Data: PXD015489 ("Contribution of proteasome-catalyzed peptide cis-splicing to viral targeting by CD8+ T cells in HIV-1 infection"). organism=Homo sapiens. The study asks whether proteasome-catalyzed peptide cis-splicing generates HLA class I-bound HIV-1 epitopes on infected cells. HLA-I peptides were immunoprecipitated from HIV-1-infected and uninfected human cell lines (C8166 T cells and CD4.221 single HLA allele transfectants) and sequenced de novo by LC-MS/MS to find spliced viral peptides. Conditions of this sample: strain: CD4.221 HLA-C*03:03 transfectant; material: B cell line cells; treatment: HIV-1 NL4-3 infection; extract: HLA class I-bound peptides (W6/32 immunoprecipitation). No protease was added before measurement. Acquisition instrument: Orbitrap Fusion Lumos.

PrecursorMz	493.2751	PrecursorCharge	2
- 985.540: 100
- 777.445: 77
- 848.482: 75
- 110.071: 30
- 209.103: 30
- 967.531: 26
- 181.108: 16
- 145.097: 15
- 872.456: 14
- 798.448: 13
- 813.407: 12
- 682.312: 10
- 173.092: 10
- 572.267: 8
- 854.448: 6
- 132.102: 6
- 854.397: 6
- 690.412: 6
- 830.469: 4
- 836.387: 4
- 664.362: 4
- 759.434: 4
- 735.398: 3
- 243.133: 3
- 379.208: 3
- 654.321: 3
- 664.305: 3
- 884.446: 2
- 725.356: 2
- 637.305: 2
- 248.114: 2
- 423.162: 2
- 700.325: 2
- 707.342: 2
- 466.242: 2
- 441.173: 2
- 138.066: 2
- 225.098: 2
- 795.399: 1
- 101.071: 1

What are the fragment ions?
132.102 = y1 +L, 690.412 = y6, 777.445 = y7 +S, 848.482 = y8 +A, 209.103 = b2 +HA, 854.448 = b8, 759.434 = y7-H2O, 830.469 = y8-H2O, 637.305 = b6-NH3, 181.108 = a2, 985.540 = p, 110.071 = immonium H

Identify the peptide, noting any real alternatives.
HASTTRISL (99%)

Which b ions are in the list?
b2 and b8.

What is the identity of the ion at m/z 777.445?
The identity of the m/z 777.445 peak is y7: the last 7 residues (STTRISL), charge 1+.

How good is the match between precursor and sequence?
Referenced to the computed m/z of 493.2749, the error is +0.4 ppm.